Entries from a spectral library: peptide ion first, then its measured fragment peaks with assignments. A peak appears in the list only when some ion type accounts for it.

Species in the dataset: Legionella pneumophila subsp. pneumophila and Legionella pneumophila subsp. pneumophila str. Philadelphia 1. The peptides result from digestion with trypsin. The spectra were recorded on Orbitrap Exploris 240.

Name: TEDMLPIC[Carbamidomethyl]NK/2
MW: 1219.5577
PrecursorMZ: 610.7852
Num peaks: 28
129.102 7 y1-H2O
183.149 7 LP-CO internal
203.102 57 a2
211.144 7 LP internal
213.086 3 b2-H2O
219.079 5 DM-CO internal
231.097 32 b2
245.076 6 ED internal
247.074 8 DM internal
261.155 7 y2
275.080 4 C[Carbamidomethyl]N internal
328.114 7 b3-H2O
346.124 69 b3
360.156 4 DML internal
371.174 12 PIC[Carbamidomethyl] internal
376.117 3 EDM internal
403.179 3 y3-H2O
404.161 6 y3-NH3
421.186 36 y3
449.167 4 a4
477.163 7 b4
485.215 5 PIC[Carbamidomethyl]N internal
534.269 5 y4
614.298 9 y5-NH3
631.323 100 y5
744.406 19 y6
875.447 7 y7
990.474 23 y8
Reliability: 99%

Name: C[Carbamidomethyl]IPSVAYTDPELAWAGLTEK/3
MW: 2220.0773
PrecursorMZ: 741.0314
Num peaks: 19
129.102 20 y1-H2O
136.076 29 immonium Y
147.113 19 y1
159.092 38 immonium W
199.108 21 PE-CO internal
227.103 26 PE internal
246.126 100 a2
274.121 38 b2
284.160 16 PSV internal
355.198 19 PSVA internal
377.203 16 y3
547.308 36 y5
607.823 14 y11++
618.348 36 y6
628.314 19 b6
804.422 41 y7
875.459 38 y8
988.552 23 y9
1214.636 23 y11
Reliability: 99%

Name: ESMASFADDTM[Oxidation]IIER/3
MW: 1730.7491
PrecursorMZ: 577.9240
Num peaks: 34
120.080 91 immonium F
159.077 12 AS internal
175.119 54 y1
187.070 15 AD internal
189.085 18 a2
191.118 15 FA-CO internal
199.071 26 b2-H2O
207.112 68 SF-CO internal
217.081 26 b2
219.113 10 FA internal
235.107 32 SF internal
288.134 17 ASF-H2O internal
290.117 10 SMA internal
304.162 44 y2
306.146 10 ASF internal
330.111 82 b3-H2O
332.110 10 DDT internal
348.123 12 b3
401.147 19 b4-H2O
417.245 96 y3
488.181 18 b5-H2O
530.328 100 y4
613.366 43 y5-CH4SO
677.364 43 y5
714.413 21 y6-CH4SO
778.415 21 y6
829.437 24 y7-CH4SO
893.439 22 y7
944.464 38 y8-CH4SO
990.458 20 y8-H2O
1008.462 34 y8
1015.508 22 y9-CH4SO
1061.490 14 y9-H2O
1079.500 25 y9
Reliability: 99%

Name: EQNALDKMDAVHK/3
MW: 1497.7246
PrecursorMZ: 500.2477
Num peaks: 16
129.102 100 y1-H2O
130.086 22 y1-NH3
147.112 30 y1
240.097 36 b2-H2O
266.160 14 y2-H2O
276.155 11 y5-H2O++
284.171 32 y2
354.141 20 b3-H2O
425.176 11 b4-H2O
454.275 14 y4
472.239 13 y8++
528.778 19 y9++
564.296 11 y10++
569.304 24 y5
700.346 20 y6
943.463 11 y8
Reliability: 99%